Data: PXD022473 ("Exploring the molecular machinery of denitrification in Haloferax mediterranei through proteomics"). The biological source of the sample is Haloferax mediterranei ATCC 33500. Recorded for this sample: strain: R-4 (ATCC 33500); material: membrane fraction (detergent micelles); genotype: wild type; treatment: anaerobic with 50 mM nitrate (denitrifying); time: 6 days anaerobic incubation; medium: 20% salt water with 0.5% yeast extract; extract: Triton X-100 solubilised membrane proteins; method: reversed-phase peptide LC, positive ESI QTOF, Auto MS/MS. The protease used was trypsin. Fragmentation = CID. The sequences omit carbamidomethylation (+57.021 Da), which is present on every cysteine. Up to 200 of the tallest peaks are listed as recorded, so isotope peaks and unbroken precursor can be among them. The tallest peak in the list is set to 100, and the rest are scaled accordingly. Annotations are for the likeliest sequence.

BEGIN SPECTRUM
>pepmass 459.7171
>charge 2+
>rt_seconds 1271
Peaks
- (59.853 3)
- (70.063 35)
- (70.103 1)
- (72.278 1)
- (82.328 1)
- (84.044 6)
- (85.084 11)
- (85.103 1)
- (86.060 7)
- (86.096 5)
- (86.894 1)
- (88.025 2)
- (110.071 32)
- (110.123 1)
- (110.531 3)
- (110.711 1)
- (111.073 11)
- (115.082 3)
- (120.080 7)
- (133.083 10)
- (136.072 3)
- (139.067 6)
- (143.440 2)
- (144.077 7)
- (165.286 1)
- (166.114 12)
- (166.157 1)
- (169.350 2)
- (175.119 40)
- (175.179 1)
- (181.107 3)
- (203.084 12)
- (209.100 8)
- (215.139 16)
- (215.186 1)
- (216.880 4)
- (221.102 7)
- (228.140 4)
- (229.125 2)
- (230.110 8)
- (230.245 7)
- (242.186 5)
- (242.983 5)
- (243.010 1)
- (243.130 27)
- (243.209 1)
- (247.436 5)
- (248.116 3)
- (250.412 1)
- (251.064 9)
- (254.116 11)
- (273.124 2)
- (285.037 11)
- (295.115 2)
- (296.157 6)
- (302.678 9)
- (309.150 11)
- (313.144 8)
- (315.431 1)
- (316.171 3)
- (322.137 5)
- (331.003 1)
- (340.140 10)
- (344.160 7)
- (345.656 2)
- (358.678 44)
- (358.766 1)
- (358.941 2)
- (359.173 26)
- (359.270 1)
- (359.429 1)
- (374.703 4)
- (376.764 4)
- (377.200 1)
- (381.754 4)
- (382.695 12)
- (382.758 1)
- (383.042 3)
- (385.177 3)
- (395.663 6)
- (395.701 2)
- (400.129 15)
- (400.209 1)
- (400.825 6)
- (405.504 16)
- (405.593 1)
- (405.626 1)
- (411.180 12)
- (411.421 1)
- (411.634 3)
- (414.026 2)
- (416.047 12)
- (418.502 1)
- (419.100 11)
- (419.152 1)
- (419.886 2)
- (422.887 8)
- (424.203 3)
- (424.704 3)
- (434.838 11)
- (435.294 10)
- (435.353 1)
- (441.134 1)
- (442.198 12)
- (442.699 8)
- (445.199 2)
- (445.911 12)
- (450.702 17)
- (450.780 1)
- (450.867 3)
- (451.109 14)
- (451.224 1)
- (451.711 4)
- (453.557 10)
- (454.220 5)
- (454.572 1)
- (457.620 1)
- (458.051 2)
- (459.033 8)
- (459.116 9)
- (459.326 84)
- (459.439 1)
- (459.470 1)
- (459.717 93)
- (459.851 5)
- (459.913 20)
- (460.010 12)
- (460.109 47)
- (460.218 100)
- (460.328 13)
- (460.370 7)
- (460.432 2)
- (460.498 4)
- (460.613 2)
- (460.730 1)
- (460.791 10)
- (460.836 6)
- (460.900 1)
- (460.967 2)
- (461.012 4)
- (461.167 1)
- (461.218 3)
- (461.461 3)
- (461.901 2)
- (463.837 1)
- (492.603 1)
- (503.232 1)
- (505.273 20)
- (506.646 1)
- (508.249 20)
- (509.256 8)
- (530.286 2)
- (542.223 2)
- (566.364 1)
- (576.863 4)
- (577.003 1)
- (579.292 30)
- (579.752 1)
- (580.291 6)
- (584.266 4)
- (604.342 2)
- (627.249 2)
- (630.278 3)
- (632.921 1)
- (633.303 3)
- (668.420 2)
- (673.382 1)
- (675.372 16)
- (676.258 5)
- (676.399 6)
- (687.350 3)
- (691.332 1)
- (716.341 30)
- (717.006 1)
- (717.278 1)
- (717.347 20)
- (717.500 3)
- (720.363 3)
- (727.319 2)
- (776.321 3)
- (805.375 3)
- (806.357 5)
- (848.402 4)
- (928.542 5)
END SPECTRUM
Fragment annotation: 175.119 -> y1 +R | 508.249 -> y4 +AFD | 579.292 -> y5 +A | 716.341 -> y6 +H | 358.678 -> y6++ | 424.203 -> y7++ +M | 203.084 -> b2 +AM | 340.140 -> b3 +H | 411.180 -> b4 +A | 273.124 -> y2-NH3 | 322.137 -> b3-H2O | 450.702 -> prec-H2O++ | 459.717 -> prec++ | 110.071 -> imm(H) | 120.080 -> imm(F) | 509.256 -> y4 13C | 580.291 -> y5 13C | 717.347 -> y6 13C
Peptide call: AMHAAFDR, probability 98%
Elemental formula: C39H59N13O11S
Explained intensity: 27%
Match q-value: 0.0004
Organism: Haloferax mediterranei